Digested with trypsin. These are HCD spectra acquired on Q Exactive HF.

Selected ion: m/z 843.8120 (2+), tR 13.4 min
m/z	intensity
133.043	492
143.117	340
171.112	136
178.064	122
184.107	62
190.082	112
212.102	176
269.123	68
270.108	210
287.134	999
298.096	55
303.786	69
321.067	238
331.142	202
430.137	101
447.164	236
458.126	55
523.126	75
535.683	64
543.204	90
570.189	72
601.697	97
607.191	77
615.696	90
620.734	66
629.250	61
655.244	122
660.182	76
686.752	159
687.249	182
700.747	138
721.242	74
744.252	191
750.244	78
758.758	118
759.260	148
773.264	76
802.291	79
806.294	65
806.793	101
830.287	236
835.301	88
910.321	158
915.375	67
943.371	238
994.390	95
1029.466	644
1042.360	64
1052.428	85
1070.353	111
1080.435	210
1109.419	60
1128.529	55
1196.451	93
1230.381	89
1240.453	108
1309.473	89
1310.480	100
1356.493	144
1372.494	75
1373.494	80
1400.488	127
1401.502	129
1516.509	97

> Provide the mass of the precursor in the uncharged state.
Multiplying (m/z − 1.00728) by 2 gives a neutral mass of 1685.609 Da.

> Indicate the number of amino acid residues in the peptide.
It contains 14 residues.

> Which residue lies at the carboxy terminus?
The residue is glycine (G).

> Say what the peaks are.
190.082: y2 +NG, 287.134: y3 +P, 447.164: y4 +C[+57.0215], 607.191: y5 +C[+57.0215], 744.252: y6 +H, 994.390: y8 +HI, 1109.419: y9 +D, 1196.451: y10 +S, 1356.493: y11 +C[+57.0215], 1516.509: y12 +C[+57.0215], 758.758: y12 2+, 171.112: b2 +AV, 331.142: b3 +C[+57.0215], 830.287: b7, 943.371: b8 +I, 1080.435: b9 +H, 1240.453: b10 +C[+57.0215], 620.734: b10 2+, 1400.488: b11 +C[+57.0215], 700.747: b11 2+, 806.294: b13 2+ +PN, 269.123: y3-H2O, 270.108: y3-NH3, 430.137: y4-NH3, 750.244: y12-NH3 2+, 143.117: a2, 802.291: a7, 915.375: a8, 1052.428: a9, 1372.494: a11, 835.301: precursor-NH3 2+, 184.107: PN-CO internal, 212.102: PN internal, 298.096: HC[+57.0215] internal, 321.067: C[+57.0215]C[+57.0215] internal, 458.126: HC[+57.0215]C[+57.0215] internal, 523.126: C[+57.0215]C[+57.0215]SD internal, 133.043: immonium C(cam), 759.260: y12 2+ M+1, 806.793: b13 2+ M+1, 1373.494: a11 M+1, 1401.502: b11 M+1

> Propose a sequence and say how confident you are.
AVC[+57.0215]C[+57.0215]SDHIHC[+57.0215]C[+57.0215]PNG (very strong)

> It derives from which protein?
Progranulin-like (LOC116298313, A0A6P8IC93, Actinia tenebrosa), residues 154 to 167.

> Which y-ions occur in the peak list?
y2, y3, y4, y5, y6, y8, y9, y10, y11 and y12.